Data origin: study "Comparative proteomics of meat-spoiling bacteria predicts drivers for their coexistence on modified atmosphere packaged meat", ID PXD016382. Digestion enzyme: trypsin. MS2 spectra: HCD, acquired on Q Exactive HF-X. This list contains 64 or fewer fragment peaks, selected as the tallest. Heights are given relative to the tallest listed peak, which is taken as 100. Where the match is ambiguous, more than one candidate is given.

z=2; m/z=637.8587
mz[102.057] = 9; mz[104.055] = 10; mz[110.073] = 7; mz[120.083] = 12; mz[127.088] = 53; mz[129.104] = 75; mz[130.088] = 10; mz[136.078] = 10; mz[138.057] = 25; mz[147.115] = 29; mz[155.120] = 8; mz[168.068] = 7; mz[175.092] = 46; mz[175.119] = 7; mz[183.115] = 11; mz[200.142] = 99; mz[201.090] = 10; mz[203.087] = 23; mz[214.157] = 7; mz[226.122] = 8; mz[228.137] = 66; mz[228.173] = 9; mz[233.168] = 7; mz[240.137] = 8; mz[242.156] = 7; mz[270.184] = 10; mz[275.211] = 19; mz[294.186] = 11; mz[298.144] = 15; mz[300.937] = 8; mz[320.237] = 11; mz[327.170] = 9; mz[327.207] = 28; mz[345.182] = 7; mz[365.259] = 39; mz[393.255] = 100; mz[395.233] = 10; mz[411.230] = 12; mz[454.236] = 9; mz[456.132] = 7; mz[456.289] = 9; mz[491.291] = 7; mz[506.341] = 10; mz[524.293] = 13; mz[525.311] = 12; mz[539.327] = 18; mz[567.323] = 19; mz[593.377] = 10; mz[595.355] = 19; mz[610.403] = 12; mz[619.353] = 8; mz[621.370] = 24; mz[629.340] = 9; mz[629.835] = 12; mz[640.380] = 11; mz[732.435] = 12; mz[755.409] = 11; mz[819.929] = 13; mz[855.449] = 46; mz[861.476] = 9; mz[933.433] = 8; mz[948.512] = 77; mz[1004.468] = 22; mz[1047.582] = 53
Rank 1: NLVSELQSEKK
Assignment confidence: 50%
Other candidates: NLVSEIQSEKK (prob. 50%)
Assignments (best match):
- 147.115: y1
- 275.211: y2
- 491.291: y4
- 619.353: y5
- 732.435: y6
- 861.476: y7
- 948.512: y8
- 1047.582: y9
- 524.293: y9^2
- 228.137: b2
- 327.207: b3
- 129.104: y1-18
- 130.088: y1-17
- 200.142: a2
- 629.340: precursor-17^2
- 327.170: SEK-18 internal
- 345.182: SEK internal
- 102.057: Imm-E